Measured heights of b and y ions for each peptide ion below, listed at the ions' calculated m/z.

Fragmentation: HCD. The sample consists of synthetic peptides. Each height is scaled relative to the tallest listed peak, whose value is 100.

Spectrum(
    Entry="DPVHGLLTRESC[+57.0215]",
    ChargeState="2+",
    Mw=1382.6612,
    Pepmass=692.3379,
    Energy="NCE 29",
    ms2=[(179.048, 6, "y1"), (213.087, 9, "b2"), (266.081, 3, "y2"), (312.155, 7, "b3"), (395.123, 1, "y3"), (449.214, 18, "b4"), (495.280, 1, "b9(2+)"), (506.236, 5, "b5"), (536.764, 100, "y9(2+)"), (551.224, 3, "y4"), (559.801, 4, "b10(2+)"), (586.298, 11, "y10(2+)"), (603.317, 5, "b11(2+)"), (619.320, 6, "b6"), (634.824, 69, "y11(2+)"), (652.272, 10, "y5"), (732.404, 3, "b7"), (765.356, 14, "y6"), (833.452, 1, "b8"), (878.440, 10, "y7"), (935.461, 55, "y8"), (989.553, 1, "b9"), (1072.520, 25, "y9"), (1118.595, 1, "b10"), (1171.589, 4, "y10"), (1205.627, 1, "b11")]
)

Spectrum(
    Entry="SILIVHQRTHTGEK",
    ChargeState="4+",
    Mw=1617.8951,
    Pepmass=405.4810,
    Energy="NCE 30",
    ms2=[(147.113, 13, "y1"), (201.123, 19, "b2"), (276.155, 2, "y2"), (286.145, 1, "y5(2+)"), (314.207, 1, "b3"), (333.177, 9, "y3"), (365.188, 17, "y9(3+)"), (398.211, 16, "y10(3+)"), (414.720, 2, "y7(2+)"), (434.225, 13, "y4"), (435.906, 15, "y11(3+)"), (473.600, 20, "y12(3+)"), (478.749, 16, "y8(2+)"), (547.279, 62, "y9(2+)"), (571.283, 5, "y5"), (596.813, 100, "y10(2+)"), (653.355, 29, "y11(2+)"), (672.331, 3, "y6"), (709.897, 3, "y12(2+)"), (828.432, 4, "y7"), (956.491, 7, "y8"), (1093.550, 1, "y9")]
)

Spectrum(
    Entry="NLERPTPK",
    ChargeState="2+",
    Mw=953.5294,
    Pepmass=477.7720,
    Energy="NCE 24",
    ms2=[(147.113, 8, "y1"), (228.134, 33, "b2"), (244.166, 69, "y2"), (356.193, 4, "b6(2+)"), (357.177, 12, "b3"), (404.719, 9, "b7(2+)"), (420.751, 24, "y7(2+)"), (442.266, 9, "y4"), (513.278, 20, "b4"), (598.367, 26, "y5"), (711.378, 100, "b6"), (727.410, 96, "y6"), (808.431, 3, "b7"), (840.494, 10, "y7")]
)

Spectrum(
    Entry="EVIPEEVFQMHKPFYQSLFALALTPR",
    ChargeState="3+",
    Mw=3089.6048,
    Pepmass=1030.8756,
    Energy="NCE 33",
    ms2=[(175.119, 8, "y1"), (229.118, 100, "b2"), (272.172, 8, "y2"), (373.219, 13, "y3"), (486.303, 7, "y4"), (557.341, 24, "y5"), (670.425, 13, "y6"), (741.462, 29, "y7"), (812.448, 5, "y14(2+)"), (888.530, 43, "y8"), (1001.614, 14, "y9"), (1088.646, 25, "y10"), (1216.705, 13, "y11"), (1375.212, 14, "y23(2+)"), (1379.768, 13, "y12"), (1623.889, 72, "y14"), (1751.984, 9, "y15")]
)

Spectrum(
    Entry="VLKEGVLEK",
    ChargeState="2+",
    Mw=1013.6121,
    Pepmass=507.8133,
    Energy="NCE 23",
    ms2=[(147.113, 18, "y1"), (213.160, 29, "b2"), (276.155, 7, "y2"), (341.255, 5, "b3"), (389.239, 6, "y3"), (401.737, 81, "y7(2+)"), (458.279, 50, "y8(2+)"), (470.297, 7, "b4"), (488.308, 2, "y4"), (527.319, 3, "b5"), (545.329, 16, "y5"), (626.387, 4, "b6"), (674.372, 49, "y6"), (739.471, 7, "b7"), (802.467, 100, "y7"), (868.514, 11, "b8"), (915.551, 11, "y8")]
)

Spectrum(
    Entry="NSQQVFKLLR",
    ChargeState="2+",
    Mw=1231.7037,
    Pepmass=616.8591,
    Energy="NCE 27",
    ms2=[(175.119, 67, "y1"), (202.082, 22, "b2"), (288.203, 26, "y2"), (330.141, 31, "b3"), (401.287, 40, "y3"), (452.292, 8, "y7(2+)"), (458.199, 33, "b4"), (516.322, 45, "y8(2+)"), (529.382, 35, "y4"), (557.268, 24, "b5"), (559.838, 88, "y9(2+)"), (676.450, 100, "y5"), (704.336, 5, "b6"), (775.519, 69, "y6"), (903.577, 72, "y7"), (945.515, 7, "b8"), (1031.636, 27, "y8"), (1058.599, 10, "b9"), (1118.668, 1, "y9")]
)

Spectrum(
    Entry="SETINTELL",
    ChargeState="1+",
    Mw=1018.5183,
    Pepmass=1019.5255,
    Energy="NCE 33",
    ms2=[(132.102, 5, "y1"), (217.082, 52, "b2"), (245.186, 10, "y2"), (318.130, 100, "b3"), (374.229, 2, "y3"), (431.214, 15, "b4"), (545.257, 8, "b5"), (589.319, 1, "y5"), (646.304, 10, "b6"), (775.347, 4, "b7"), (888.431, 1, "b8")]
)

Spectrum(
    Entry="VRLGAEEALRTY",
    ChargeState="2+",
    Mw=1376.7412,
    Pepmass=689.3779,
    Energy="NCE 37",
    ms2=[(182.081, 93, "y1"), (256.177, 28, "b2"), (283.129, 21, "y2"), (548.317, 32, "b10(2+)"), (598.841, 12, "b11(2+)"), (626.362, 30, "b6"), (639.844, 12, "y11(2+)"), (752.394, 31, "y6"), (755.405, 61, "b7"), (826.442, 62, "b8"), (881.436, 20, "y7"), (939.526, 26, "b9"), (952.473, 22, "y8"), (1009.495, 82, "y9"), (1122.579, 100, "y10")]
)

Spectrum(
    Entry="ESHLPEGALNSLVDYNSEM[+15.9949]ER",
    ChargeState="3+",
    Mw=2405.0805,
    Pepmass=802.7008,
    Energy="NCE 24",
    ms2=[(175.119, 8, "y1"), (304.162, 7, "y2"), (354.141, 9, "b3"), (411.193, 4, "b8(2+)"), (451.197, 11, "y3"), (467.225, 20, "b4"), (467.735, 9, "b9(2+)"), (472.693, 7, "y7(2+)"), (524.757, 17, "b10(2+)"), (530.206, 3, "y8(2+)"), (564.278, 2, "b5"), (568.273, 74, "b11(2+)"), (579.740, 14, "y9(2+)"), (580.240, 20, "y4"), (624.815, 22, "b12(2+)"), (636.282, 5, "y10(2+)"), (667.272, 36, "y5"), (674.349, 13, "b13(2+)"), (679.798, 2, "y11(2+)"), (693.320, 6, "b6"), (731.862, 19, "b14(2+)"), (736.820, 2, "y12(2+)"), (750.342, 5, "b7"), (781.315, 46, "y6"), (813.394, 3, "b15(2+)"), (821.379, 24, "b8"), (870.415, 3, "b16(2+)"), (934.463, 22, "b9"), (944.378, 37, "y7"), (970.439, 6, "y17(2+)"), (1048.506, 11, "b10"), (1059.405, 100, "y8"), (1135.538, 17, "b11"), (1158.473, 66, "y9"), (1248.622, 15, "b12"), (1271.557, 6, "y10"), (1347.690, 5, "b13"), (1358.589, 4, "y11"), (1462.717, 5, "b14")]
)

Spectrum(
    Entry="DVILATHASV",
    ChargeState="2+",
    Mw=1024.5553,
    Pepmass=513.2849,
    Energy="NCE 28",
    ms2=[(118.086, 8, "y1"), (205.118, 6, "y2"), (215.103, 79, "b2"), (328.187, 51, "b3"), (349.695, 3, "y7(2+)"), (406.237, 25, "y8(2+)"), (413.214, 10, "y4"), (441.271, 11, "b4"), (454.745, 1, "b9(2+)"), (512.308, 3, "b5"), (514.262, 21, "y5"), (585.299, 76, "y6"), (613.356, 1, "b6"), (698.383, 100, "y7"), (750.414, 2, "b7"), (811.467, 62, "y8"), (821.452, 6, "b8"), (908.484, 11, "b9")]
)

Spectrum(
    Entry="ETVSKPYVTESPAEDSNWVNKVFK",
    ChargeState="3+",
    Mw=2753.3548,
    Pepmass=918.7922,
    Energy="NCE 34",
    ms2=[(147.113, 58, "y1"), (197.128, 10, "y3(2+)"), (231.098, 66, "b2"), (294.181, 100, "y2"), (330.166, 21, "b3"), (393.250, 39, "y3"), (417.198, 34, "b4"), (521.345, 36, "y4"), (545.293, 9, "b5"), (635.388, 54, "y5"), (734.456, 53, "y6"), (767.388, 34, "y13(2+)"), (805.409, 34, "b7"), (904.477, 32, "b8"), (920.535, 27, "y7"), (975.484, 24, "y17(2+)"), (1034.578, 16, "y8"), (1105.542, 12, "y19(2+)"), (1121.610, 32, "y9"), (1221.600, 25, "b11"), (1236.637, 33, "y10"), (1365.680, 29, "y11"), (1436.717, 15, "y12"), (1533.770, 37, "y13"), (1620.802, 20, "y14"), (1850.892, 11, "y16")]
)